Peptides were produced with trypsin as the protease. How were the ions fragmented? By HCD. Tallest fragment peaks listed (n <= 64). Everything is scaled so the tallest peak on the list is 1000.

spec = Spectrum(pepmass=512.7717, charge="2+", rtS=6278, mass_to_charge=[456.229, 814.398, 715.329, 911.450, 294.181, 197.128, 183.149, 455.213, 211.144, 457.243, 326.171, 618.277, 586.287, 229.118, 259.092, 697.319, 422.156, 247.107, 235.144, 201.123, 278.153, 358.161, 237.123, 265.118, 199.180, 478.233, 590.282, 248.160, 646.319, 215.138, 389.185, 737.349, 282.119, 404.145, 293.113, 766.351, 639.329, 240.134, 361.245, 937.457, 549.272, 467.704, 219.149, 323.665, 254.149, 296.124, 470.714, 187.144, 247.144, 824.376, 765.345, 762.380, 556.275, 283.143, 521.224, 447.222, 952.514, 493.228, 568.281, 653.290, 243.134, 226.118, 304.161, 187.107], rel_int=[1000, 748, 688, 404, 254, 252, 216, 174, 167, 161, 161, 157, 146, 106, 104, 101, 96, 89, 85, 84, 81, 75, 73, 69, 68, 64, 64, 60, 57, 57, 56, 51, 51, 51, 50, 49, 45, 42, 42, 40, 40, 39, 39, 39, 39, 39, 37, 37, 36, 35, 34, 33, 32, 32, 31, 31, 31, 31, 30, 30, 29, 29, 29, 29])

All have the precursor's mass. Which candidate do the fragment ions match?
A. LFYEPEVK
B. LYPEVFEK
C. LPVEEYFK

It is C, LPVEEYFK.

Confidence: 99%
Peaks accounted for:
456.229,y(7)++
814.398,y(6)
715.329,y(5)
911.450,y(7)
294.181,y(2)
197.128,PV internal
183.149,a(2)
455.213,PVEE internal
211.144,b(2)
457.243,y(3)
326.171,PVE internal
618.277,PVEEY internal
586.287,y(4)
229.118,VE internal
259.092,EE internal
697.319,y(5)-H2O
422.156,EEY internal
201.123,VE-CO internal
358.161,VEE internal
265.118,EY-CO internal
404.145,EEY-H2O internal
293.113,EY internal
765.345,PVEEYF internal
521.224,VEEY internal
447.222,y(7)-H2O++
568.281,y(4)-H2O